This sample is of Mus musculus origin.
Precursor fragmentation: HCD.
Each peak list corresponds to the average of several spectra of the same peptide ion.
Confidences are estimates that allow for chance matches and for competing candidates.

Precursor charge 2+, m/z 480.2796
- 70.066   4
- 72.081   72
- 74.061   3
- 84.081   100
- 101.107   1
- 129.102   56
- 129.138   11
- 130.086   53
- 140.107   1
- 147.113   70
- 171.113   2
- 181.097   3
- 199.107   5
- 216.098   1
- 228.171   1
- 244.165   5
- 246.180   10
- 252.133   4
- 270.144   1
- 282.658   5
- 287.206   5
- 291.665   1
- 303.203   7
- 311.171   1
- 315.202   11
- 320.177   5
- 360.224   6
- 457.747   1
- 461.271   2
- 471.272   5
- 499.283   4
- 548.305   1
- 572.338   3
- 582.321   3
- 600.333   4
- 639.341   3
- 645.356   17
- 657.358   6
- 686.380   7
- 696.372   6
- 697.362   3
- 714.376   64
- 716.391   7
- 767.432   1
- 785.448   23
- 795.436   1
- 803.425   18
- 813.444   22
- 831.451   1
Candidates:
1) KSVPSTGGVK 99%
PTMs: none | Elemental formula: C41H74N12O14 | Calculated monoisotopic mass: 958.5447 Da | Matched intensity: 90% | Cleavages seen: 8 of 9
Ions assigned: 84.081 [K-NH3 immonium]; 72.081 [V immonium]; 147.113 [y1]; 714.376 [b8]; 129.102 [y1-H2O]; 130.086 [y1-NH3]; 785.448 [a9]; 813.444 [b9]; 645.356 [y7]; 315.202 [b3]; 246.180 [y2]; 303.203 [y3]; 686.380 [a8]; 696.372 [b8-H2O]; 360.224 [y4]; 657.358 [b7]; 287.206 [a3]; 199.107 [b2-NH3]; 320.177 [b7-H2O++]; 471.272 [precursor-H2O++]; 499.283 [b5]; 70.066 [P immonium]; 600.333 [b6]; 639.341 [b7-H2O]; 74.061 [T immonium]; 572.338 [a6]; 582.321 [b6-H2O]; 461.271 [y5]; 548.305 [y6]; 101.107 [a1]; 795.436 [b9-H2O]; 216.098 [int. TGG]; 228.171 [y2-H2O]; 291.665 [b6-H2O++]; 831.451 [y9]